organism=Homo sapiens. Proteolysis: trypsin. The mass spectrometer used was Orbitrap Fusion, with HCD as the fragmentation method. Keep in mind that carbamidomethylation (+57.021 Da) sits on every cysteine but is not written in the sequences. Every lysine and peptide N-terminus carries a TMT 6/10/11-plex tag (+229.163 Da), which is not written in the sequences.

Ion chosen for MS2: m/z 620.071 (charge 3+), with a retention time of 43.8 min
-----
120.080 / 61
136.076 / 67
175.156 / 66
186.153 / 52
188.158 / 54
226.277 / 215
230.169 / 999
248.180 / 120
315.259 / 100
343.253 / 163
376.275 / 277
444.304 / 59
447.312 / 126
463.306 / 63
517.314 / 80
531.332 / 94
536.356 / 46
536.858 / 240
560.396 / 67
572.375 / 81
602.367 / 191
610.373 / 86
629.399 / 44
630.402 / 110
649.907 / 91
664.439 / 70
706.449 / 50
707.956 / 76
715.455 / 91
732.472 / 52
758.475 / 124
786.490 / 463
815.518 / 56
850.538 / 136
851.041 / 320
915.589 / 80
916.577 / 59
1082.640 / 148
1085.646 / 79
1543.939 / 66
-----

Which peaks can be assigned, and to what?
230.17,intact tag
786.49,y5
376.28,y1
536.86,b6 2+
602.37,b4
343.25,b1
447.31,y2
758.48,y10 2+
315.26,a1
531.33,b3
715.46,b5
649.91,b8 2+
572.38,y6 2+
707.96,y9 2+
664.44,y8 2+
560.40,y3
444.30,b2
706.45,b9 2+

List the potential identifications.
- LTSAIKPEIAK	confident

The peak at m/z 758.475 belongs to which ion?
m/z 758.475 = y10 2+; the last 10 residues (TSAIKPEIAK), charge 2+.